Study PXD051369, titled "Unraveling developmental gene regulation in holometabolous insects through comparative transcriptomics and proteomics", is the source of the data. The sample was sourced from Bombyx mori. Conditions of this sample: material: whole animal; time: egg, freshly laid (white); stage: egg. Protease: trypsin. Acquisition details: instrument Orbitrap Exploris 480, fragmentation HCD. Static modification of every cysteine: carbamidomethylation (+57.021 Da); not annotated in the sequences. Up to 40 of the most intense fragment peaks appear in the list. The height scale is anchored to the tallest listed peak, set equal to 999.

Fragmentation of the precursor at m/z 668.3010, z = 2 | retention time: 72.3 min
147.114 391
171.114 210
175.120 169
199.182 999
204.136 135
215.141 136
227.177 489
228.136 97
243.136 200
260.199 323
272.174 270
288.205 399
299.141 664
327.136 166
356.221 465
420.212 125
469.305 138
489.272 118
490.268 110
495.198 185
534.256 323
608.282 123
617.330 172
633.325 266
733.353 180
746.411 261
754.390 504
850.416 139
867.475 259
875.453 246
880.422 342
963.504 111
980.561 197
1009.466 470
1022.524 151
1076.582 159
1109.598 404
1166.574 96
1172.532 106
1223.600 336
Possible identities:
* YYEFNESDLR (0.99)
Modifications: none | Molecular formula: C60H82N14O21 | Precursor mass error: +7.1 ppm | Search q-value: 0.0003 | Order not fixed by the main ion series: N5-E6, S7-D8
Identified fragments: 175.120 (y1), 288.205 (y2), 299.141 (a2), 327.136 (b2), 490.268 (y4), 733.353 (y6), 880.422 (y7), 1009.466 (y8), 1172.532 (y9)
Likely interfering peptide: LIELIHQNDLK (2+, m/z 668.39): 147.114 (y1), 227.177 (b2), 260.199 (y2), 356.221 (b3), 469.305 (b4), 489.272 (y4), 617.330 (y5), 754.390 (y6), 867.475 (y7), 980.561 (y8), 1076.582 (b9), 1109.598 (y9)